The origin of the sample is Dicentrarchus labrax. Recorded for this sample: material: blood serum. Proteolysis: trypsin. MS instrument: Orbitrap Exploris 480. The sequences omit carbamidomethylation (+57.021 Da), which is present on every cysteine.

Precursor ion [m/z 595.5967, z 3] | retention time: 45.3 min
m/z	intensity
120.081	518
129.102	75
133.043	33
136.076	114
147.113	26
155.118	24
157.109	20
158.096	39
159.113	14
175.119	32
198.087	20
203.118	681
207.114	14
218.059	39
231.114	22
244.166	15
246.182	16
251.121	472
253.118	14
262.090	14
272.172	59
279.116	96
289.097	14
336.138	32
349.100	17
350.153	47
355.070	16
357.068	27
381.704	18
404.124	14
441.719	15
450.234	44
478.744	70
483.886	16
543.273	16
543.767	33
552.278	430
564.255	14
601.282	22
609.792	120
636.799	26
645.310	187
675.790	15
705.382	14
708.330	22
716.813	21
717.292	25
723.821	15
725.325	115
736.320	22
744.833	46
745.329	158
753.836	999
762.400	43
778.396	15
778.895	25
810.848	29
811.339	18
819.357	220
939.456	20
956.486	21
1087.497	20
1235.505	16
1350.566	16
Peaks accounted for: 753.836 -> y_14^2 | 120.081 -> imm(F) | 251.121 -> a_2 | 552.278 -> y_10^2 | 819.357 -> y_15^2 | 645.310 -> y_12^2 | 745.329 -> y_14-NH3^2 | 609.792 -> y_11^2 | 725.325 -> y_13^2 | 136.076 -> imm(Y) | 279.116 -> b_2 | 478.744 -> y_9^2 | 272.172 -> y_2 | 744.833 -> y_14-H2O^2 | 450.234 -> y_8^2 | 762.400 -> y_7 | 218.059 -> GC internal | 133.043 -> imm(C(cam)) | 543.767 -> y_10-NH3^2 | 175.119 -> y_1 | 336.138 -> b_3 | 810.848 -> y_15-NH3^2 | 636.799 -> y_12-NH3^2 | 601.282 -> y_11-NH3^2 | 716.813 -> y_13-NH3^2 | 956.486 -> y_9 | 939.456 -> y_9-NH3 | 157.109 -> y_1-H2O | 381.704 -> y_7^2 | 349.100 -> MGC internal | 483.886 -> y_13^3 | 441.719 -> y_8-NH3^2 | 404.124 -> GCAD internal | 289.097 -> GCA internal | 705.382 -> y_6
Best candidate: FMGCADFGHGGGYRPR
Est. probability: 99%
Also possible: none
Modified residues: only the fixed ones
Molecular formula: C77H109N25O21S2
Theoretical neutral mass: 1783.7671 Da
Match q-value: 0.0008
Neutral mass: 1783.768 Da
Peptide ends: one end was not made by the enzyme
Residues whose order the peaks leave open: G11-R14